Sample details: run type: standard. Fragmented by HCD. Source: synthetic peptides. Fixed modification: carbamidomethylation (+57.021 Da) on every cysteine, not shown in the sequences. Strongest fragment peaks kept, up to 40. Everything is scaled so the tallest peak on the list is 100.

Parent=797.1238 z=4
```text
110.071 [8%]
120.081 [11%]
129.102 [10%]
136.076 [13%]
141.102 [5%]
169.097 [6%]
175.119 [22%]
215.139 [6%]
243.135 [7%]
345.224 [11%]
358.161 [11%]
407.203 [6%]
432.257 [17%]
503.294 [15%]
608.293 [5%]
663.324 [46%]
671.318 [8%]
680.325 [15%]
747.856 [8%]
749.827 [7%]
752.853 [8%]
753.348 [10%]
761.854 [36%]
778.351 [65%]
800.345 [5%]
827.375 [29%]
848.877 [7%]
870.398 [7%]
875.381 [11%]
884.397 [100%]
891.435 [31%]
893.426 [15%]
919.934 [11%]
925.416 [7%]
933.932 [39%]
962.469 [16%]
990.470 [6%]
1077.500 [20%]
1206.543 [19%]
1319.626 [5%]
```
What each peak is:
- y1, 175.119
- y3, 345.224
- y4, 432.257
- y5, 503.294
- y6, 663.324
- y7, 778.351
- y8, 891.435
- y9, 962.469
- y10, 1077.500
- y11, 1206.543
- y12, 1319.626
- b2, 169.097
- b4, 407.203
- b8, 893.426
- b9, 990.470
- b11++, 608.293
- b13++, 680.325
- b14++, 761.854
- b15++, 827.375
- b16++, 884.397
- b17++, 933.932
- b13-H2O++, 671.318
- b14-H2O++, 752.853
- b14-NH3++, 753.348
- b17-NH3++, 925.416
- a2, 141.102
- int(LE-CO), 215.139
- int(LE), 243.135
- int(LED), 358.161
- imm(H), 110.071
- imm(Y), 136.076
Top candidate: APTHNSERPPQGSYMNVLEDALDCASGLR (confidence 99%)
Chemical formula: C132H209N41O47S2 | Theoretical neutral mass: 3184.4666 Da | Precursor mass error: -0.2 ppm | Share of listed intensity explained: 89% | Bond coverage: 20 of 28 | Measured neutral mass: 3184.466 Da